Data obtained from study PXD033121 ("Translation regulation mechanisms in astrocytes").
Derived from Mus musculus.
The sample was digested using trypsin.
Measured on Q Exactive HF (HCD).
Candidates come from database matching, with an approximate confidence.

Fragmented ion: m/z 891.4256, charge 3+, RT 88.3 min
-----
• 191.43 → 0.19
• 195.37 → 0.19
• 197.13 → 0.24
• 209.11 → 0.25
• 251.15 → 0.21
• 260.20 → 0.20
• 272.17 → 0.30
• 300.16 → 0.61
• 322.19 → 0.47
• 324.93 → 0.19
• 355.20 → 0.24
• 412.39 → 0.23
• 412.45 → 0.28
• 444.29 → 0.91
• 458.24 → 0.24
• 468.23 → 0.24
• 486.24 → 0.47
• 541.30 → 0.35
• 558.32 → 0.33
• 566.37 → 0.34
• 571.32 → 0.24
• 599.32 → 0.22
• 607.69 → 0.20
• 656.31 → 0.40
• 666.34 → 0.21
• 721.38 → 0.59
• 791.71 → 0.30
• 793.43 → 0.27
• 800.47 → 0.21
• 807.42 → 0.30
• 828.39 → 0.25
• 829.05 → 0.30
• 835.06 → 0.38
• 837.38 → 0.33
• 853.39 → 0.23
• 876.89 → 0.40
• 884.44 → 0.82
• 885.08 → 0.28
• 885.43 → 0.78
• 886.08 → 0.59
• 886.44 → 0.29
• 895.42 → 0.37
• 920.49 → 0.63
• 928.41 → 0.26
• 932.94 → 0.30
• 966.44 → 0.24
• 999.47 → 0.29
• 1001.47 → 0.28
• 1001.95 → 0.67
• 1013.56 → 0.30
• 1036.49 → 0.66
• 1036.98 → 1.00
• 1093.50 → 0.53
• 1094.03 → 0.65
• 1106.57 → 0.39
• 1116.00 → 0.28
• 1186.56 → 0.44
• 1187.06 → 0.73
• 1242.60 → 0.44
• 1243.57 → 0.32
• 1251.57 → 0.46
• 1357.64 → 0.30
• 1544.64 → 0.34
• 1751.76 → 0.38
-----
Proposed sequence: GLEWLAHIWWNDDKYYNPSLK with an aluminium ion in place of three protons (+23.958 Da); the site is not settled
Est. probability: 90%
Competing matches: none found
From protein: Immunoglobulin heavy variable V8-5 (Ighv8-5, A0A0A6YY60)
Annotated peaks:
m/z 209.11: int AH
m/z 251.15: int HI
m/z 260.20: y2
m/z 300.16: b3
m/z 322.19: int LAH
m/z 444.29: y4
m/z 458.24: a4
m/z 468.23: b4-H2O
m/z 486.24: b4
m/z 541.30: y5-NH3
m/z 558.32: y5
m/z 599.32: b5
m/z 721.38: y6
m/z 791.71: y18(3+)
m/z 807.42: b7
m/z 876.89: y13(2+)
m/z 884.44: y7
m/z 885.43: p-H2O(3+)
m/z 920.49: b8
m/z 1001.95: y15(2+)
m/z 1094.03: y17(2+)
m/z 1106.57: b9
m/z 1187.06: y18(2+)
m/z 1251.57: y19(2+)